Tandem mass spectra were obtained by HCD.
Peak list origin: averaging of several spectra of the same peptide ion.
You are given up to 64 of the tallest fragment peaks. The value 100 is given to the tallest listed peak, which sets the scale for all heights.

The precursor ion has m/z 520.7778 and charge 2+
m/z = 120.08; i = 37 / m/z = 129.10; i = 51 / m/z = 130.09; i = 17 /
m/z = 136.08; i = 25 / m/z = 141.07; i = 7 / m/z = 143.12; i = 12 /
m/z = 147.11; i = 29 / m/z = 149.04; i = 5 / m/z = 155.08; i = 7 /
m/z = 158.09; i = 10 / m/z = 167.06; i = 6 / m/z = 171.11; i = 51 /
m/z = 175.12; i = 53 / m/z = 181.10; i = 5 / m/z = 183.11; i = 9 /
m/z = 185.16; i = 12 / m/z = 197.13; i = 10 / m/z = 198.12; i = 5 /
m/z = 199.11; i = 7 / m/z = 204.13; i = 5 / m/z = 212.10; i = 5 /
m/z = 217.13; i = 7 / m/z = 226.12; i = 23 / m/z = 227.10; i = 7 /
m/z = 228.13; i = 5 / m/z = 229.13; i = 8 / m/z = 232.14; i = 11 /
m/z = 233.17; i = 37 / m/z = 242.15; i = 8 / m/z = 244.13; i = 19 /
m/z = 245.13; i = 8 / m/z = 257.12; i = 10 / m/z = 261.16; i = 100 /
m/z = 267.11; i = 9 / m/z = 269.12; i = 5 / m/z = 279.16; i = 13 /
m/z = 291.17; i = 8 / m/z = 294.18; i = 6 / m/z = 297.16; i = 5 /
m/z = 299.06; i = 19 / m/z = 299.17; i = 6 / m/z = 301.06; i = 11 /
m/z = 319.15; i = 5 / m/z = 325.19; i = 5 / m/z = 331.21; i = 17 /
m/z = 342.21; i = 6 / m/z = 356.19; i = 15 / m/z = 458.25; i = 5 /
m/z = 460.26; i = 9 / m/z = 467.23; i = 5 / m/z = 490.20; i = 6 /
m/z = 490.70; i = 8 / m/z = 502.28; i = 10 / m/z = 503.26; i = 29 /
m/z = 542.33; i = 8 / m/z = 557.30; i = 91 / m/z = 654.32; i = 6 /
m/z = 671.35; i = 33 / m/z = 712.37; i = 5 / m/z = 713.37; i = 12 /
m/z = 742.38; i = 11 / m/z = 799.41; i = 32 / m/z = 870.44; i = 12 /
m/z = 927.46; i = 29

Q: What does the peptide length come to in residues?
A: Length: 11 residues.

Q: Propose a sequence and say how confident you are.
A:
- LGAGANPEVGR - 0.99

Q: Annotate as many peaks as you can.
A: y1 at 175.12 | y2 at 232.14 | y3 at 331.21 | y4 at 460.26 | y5 at 557.30 | y5(2+) at 279.16 | y6 at 671.35 | y7 at 742.38 | y8 at 799.41 | y9 at 870.44 | y10 at 927.46 | b2 at 171.11 | b3 at 242.15 | b4 at 299.17 | y1-17 at 158.09 | y6-17 at 654.32 | b6-17 at 467.23 | a2 at 143.12 | internal GAGA at 257.12

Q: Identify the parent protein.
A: Cell division protein FtsZ (ftsZ, P0A9A6), residues 68 to 78.

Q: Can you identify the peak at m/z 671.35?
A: m/z 671.35 is assigned as y6, that is, the last 6 residues (NPEVGR), charge 1+.